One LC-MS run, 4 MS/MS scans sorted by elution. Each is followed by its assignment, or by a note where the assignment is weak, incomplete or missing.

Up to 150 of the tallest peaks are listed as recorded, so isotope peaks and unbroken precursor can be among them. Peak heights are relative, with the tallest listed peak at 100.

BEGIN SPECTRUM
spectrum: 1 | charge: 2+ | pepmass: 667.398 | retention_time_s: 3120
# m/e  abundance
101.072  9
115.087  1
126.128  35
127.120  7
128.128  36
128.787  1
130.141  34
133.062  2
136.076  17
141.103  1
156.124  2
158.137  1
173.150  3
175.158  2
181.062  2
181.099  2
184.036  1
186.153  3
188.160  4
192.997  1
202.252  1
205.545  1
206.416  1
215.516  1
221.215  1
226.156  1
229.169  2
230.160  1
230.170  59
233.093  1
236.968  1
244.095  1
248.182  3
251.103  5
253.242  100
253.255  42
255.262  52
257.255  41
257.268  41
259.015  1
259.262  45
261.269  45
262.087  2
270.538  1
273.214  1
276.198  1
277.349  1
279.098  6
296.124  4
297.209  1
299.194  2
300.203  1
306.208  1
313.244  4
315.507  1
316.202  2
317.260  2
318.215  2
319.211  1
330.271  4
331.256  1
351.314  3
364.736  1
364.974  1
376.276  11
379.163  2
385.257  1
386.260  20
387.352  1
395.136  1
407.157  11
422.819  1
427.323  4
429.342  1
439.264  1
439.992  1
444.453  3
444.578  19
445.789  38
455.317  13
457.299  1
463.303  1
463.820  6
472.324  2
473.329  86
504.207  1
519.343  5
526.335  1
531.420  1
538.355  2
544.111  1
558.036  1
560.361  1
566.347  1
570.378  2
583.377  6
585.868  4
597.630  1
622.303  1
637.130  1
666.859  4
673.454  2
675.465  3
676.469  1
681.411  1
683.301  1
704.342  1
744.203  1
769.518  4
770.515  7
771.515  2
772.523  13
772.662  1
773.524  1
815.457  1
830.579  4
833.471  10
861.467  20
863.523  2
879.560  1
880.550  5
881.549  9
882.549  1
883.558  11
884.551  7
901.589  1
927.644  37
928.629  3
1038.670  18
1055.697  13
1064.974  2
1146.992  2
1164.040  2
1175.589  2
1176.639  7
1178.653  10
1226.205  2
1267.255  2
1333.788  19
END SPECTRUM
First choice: YDQPK(+229.16)PK(+229.16), 0.99
Identified fragments:
m/z 376.28: y1
m/z 473.33: y2
m/z 830.58: y3
m/z 927.64: y4
m/z 1055.70: y5
m/z 585.87: y6++
m/z 279.10: b2
m/z 407.16: b3
m/z 504.21: b4
m/z 861.47: b5
m/z 455.32: y2-H2O
m/z 1038.67: y5-NH3
m/z 251.10: a2
m/z 379.16: a3
m/z 833.47: a5
m/z 1333.79: precursor
m/z 583.38: internal QPK(+229.16)
m/z 101.07: immonium Q
m/z 136.08: immonium Y
m/z 230.17: cleaved tag
m/z 126.13: reporter ion
m/z 127.12: reporter ion
m/z 128.13: reporter ion
m/z 130.14: reporter ion

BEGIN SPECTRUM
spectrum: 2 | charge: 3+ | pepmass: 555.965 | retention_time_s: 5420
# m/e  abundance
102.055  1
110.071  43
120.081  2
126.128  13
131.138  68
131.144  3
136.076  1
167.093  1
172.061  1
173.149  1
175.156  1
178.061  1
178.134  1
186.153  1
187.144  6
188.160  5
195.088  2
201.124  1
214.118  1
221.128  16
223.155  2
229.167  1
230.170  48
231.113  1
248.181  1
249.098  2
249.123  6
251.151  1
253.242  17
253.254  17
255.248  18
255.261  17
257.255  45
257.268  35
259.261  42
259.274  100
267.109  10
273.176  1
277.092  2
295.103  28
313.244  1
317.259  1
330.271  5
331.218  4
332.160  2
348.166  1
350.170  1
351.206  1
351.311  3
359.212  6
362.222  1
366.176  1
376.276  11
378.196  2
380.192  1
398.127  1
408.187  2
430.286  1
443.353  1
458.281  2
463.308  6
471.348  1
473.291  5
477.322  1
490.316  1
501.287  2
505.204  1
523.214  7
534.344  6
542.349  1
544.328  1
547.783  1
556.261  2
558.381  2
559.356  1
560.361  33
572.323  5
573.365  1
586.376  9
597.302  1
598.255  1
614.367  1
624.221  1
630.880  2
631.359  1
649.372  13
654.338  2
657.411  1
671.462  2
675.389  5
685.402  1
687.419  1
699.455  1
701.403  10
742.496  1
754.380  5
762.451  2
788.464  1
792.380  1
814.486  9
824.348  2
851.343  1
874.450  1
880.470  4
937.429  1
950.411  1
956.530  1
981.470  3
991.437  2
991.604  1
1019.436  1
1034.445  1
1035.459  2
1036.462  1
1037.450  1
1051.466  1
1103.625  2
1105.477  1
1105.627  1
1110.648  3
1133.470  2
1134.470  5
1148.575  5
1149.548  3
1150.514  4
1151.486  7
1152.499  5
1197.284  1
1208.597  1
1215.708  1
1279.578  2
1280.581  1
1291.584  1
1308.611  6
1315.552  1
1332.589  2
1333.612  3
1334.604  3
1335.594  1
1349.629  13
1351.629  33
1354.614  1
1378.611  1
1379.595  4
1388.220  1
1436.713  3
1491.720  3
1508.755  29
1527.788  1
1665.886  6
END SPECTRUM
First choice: (+229.16)-EVNLPENENK(+229.16) with a sodium ion in place of a proton (+21.982 Da) (unlocalised), 0.40; something unlisted, 0.60
Identified fragments:
m/z 376.28: y1
m/z 490.32: y2
m/z 378.20: y4++
m/z 981.47: y6
m/z 547.78: y7++
m/z 1208.60: y8
m/z 654.34: y9++
m/z 359.21: b1
m/z 458.28: b2
m/z 572.32: b3
m/z 685.40: b4
m/z 473.29: y2-NH3
m/z 331.22: a1
m/z 430.29: a2
m/z 544.33: a3
m/z 657.41: a4
m/z 102.06: immonium E
m/z 230.17: cleaved tag
m/z 126.13: reporter ion
m/z 131.14: reporter ion
m/z 131.14: reporter ion

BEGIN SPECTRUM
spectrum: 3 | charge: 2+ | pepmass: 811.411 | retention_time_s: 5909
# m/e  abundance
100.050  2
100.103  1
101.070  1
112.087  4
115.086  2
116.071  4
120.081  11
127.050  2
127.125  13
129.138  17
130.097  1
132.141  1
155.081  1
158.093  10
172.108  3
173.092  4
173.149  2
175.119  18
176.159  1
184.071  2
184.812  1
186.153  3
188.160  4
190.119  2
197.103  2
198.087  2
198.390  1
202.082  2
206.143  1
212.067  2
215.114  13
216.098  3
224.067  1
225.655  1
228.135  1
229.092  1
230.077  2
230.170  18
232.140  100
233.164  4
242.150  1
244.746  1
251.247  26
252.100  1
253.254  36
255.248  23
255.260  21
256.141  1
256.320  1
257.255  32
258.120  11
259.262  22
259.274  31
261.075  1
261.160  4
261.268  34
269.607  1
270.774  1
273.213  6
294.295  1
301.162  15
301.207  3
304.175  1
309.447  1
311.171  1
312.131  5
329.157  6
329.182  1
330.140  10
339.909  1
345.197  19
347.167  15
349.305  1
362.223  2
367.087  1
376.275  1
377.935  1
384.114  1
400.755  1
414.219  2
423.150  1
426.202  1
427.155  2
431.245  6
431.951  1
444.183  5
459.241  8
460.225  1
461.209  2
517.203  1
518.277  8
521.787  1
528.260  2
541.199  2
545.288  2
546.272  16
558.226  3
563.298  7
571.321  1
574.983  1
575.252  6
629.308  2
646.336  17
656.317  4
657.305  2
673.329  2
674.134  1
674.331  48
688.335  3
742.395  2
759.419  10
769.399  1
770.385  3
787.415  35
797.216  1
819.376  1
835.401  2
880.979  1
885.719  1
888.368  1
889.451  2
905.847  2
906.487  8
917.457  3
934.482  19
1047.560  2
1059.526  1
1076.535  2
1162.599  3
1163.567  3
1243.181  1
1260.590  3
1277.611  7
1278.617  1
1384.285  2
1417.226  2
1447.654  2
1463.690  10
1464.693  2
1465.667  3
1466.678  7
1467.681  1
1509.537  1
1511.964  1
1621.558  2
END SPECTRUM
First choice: (+229.16)-DNSQLFINNN(+0.98)GR, 0.99
Identified fragments:
m/z 175.12: y1
m/z 232.14: y2
m/z 347.17: y3
m/z 461.21: y4
m/z 575.25: y5
m/z 688.34: y6
m/z 835.40: y7
m/z 1277.61: y11
m/z 345.20: b1
m/z 459.24: b2
m/z 546.27: b3
m/z 674.33: b4
m/z 787.42: b5
m/z 934.48: b6
m/z 1047.56: b7
m/z 158.09: y1-NH3
m/z 215.11: y2-NH3
m/z 329.16: y3-H2O
m/z 330.14: y3-NH3
m/z 444.18: y4-NH3
m/z 558.23: y5-NH3
m/z 1059.53: y9-NH3
m/z 1260.59: y11-NH3
m/z 528.26: b3-H2O
m/z 656.32: b4-H2O
m/z 657.31: b4-NH3
m/z 769.40: b5-H2O
m/z 770.39: b5-NH3
m/z 917.46: b6-NH3
m/z 431.25: a2
m/z 518.28: a3
m/z 646.34: a4
m/z 759.42: a5
m/z 906.49: a6
m/z 184.07: internal NS-H2O
m/z 198.09: internal SQ-H2O
m/z 202.08: internal NS
m/z 216.10: internal SQ
m/z 228.14: internal IN
m/z 229.09: internal NN
m/z 230.08: internal NN(+0.98)
m/z 233.16: internal LF-CO
m/z 242.15: internal QL
m/z 261.16: internal LF
m/z 311.17: internal SQL-H2O
m/z 329.18: internal SQL
m/z 101.07: immonium Q
m/z 112.09: immonium R-NH3
m/z 120.08: immonium F
m/z 230.17: cleaved tag
m/z 127.13: reporter ion
m/z 129.14: reporter ion
m/z 1278.62: y11 13C

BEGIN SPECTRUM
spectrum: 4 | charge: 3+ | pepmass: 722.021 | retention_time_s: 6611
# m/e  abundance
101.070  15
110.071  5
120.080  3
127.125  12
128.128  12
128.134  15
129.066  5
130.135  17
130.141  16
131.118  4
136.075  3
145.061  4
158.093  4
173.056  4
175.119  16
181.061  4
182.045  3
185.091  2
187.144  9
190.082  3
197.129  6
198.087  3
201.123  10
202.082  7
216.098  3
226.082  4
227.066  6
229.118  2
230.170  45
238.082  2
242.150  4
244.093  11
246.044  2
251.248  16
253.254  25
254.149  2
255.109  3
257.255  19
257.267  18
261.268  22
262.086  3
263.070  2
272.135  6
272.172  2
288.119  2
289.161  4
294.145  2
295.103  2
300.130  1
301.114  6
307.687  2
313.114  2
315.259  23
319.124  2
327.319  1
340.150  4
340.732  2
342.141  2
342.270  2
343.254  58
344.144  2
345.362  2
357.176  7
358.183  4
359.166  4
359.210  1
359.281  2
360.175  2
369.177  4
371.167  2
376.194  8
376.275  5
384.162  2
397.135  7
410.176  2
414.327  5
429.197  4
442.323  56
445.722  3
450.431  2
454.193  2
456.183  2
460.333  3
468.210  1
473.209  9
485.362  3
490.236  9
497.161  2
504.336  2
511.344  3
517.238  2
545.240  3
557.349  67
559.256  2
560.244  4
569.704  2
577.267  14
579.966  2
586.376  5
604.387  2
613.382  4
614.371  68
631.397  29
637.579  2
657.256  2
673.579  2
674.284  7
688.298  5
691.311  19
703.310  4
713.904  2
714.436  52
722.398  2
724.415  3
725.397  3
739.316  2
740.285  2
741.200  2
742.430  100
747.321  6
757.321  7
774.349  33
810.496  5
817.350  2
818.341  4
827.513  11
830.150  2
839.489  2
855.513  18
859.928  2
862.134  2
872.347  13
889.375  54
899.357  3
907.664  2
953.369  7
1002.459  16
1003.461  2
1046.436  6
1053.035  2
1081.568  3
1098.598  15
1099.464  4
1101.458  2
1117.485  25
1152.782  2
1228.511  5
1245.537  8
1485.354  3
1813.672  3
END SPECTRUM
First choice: (+229.16)-IVN(+0.98)GQLQDIDM(+15.99)NSNSNR, 0.99
Identified fragments:
m/z 175.12: y1
m/z 289.16: y2
m/z 376.19: y3
m/z 490.24: y4
m/z 577.27: y5
m/z 691.31: y6
m/z 953.37: y8
m/z 343.25: b1
m/z 442.32: b2
m/z 557.35: b3
m/z 614.37: b4
m/z 742.43: b5
m/z 855.51: b6
m/z 1098.60: b8
m/z 158.09: y1-NH3
m/z 272.14: y2-NH3
m/z 358.18: y3-H2O
m/z 359.17: y3-NH3
m/z 473.21: y4-NH3
m/z 559.26: y5-H2O
m/z 560.24: y5-NH3
m/z 674.28: y6-NH3
m/z 774.35: y7-CH4SO
m/z 889.38: y8-CH4SO
m/z 1002.46: y9-CH4SO
m/z 1117.49: y10-CH4SO
m/z 1245.54: y11-CH4SO
m/z 703.31: y12-NH3++
m/z 724.42: b5-H2O
m/z 725.40: b5-NH3
m/z 1081.57: b8-NH3
m/z 315.26: a1
m/z 414.33: a2
m/z 586.38: a4
m/z 714.44: a5
m/z 827.51: a6
m/z 145.06: internal N(+0.98)G-CO
m/z 173.06: internal N(+0.98)G
m/z 201.12: internal DI-CO
m/z 202.08: internal NS
m/z 216.10: internal QD-CO
m/z 229.12: internal DI
m/z 242.15: internal QL
m/z 244.09: internal QD
m/z 262.09: internal M(+15.99)N
m/z 263.07: internal DM(+15.99)
m/z 301.11: internal N(+0.98)GQ
m/z 344.14: internal DID
m/z 357.18: internal LQD
m/z 101.07: immonium Q
m/z 230.17: cleaved tag
m/z 127.13: reporter ion
m/z 128.13: reporter ion
m/z 128.13: reporter ion
m/z 130.14: reporter ion
m/z 130.14: reporter ion
m/z 1003.46: y9-CH4SO 13C

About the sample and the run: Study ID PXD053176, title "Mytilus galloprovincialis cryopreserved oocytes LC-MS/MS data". Species: Mytilus galloprovincialis. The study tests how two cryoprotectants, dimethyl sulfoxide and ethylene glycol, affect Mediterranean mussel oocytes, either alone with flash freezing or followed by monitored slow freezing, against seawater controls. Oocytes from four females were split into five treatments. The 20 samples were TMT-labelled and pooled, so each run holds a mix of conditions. Sample conditions: material: oocytes; multiplexed conditions: seawater control, DMSO 1.5 M, ethylene glycol 1.5 M, each cryoprotectant with flash freezing or monitored slow freezing; fraction: 3. The proteins had been digested by trypsin. Data acquired on LTQ Orbitrap Elite.